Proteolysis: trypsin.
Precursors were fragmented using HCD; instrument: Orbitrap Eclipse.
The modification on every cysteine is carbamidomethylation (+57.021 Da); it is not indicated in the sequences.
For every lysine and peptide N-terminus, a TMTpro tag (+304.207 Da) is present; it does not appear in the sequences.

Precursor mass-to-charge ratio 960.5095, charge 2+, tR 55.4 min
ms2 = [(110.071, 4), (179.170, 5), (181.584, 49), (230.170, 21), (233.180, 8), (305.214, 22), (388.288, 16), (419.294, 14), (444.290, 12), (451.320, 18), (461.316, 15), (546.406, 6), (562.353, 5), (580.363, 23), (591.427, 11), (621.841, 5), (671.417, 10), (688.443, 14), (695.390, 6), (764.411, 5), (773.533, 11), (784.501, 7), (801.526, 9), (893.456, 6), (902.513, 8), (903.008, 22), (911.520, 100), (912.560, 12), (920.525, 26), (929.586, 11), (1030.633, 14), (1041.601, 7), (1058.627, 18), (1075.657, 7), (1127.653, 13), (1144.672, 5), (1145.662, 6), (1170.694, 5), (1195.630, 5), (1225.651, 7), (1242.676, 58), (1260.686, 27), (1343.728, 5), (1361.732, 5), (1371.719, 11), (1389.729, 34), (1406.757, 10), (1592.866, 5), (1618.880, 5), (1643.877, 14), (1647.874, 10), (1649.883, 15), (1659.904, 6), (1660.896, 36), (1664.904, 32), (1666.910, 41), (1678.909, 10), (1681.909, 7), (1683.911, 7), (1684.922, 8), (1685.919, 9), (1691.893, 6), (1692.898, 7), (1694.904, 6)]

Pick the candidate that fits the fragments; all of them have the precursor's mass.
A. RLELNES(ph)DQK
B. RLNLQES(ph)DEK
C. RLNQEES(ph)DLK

RLNLQES(ph)DEK, candidate B. b and y ions matched to peaks: 2 for A, 8 for B and 3 for C.

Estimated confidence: high, 99%
Fragment annotation:
mz,ion
305.214,intact tag
451.320,y1
461.316,b1
546.406,a2
562.353,y2-H2O
580.363,y2
621.841,b8-H3PO4^2
671.417,b3-NH3
688.443,b3
695.390,y3
764.411,y4-H3PO4
773.533,a4
784.501,b4-NH3
801.526,b4
893.456,y5-H3PO4
911.520,precursor-H3PO4^2
912.560,b5-NH3
929.586,b5
1030.633,a6
1041.601,b6-NH3
1058.627,b6
1127.653,b7-H3PO4
1242.676,b8-H3PO4
1361.732,y9-H3PO4
1371.719,b9-H3PO4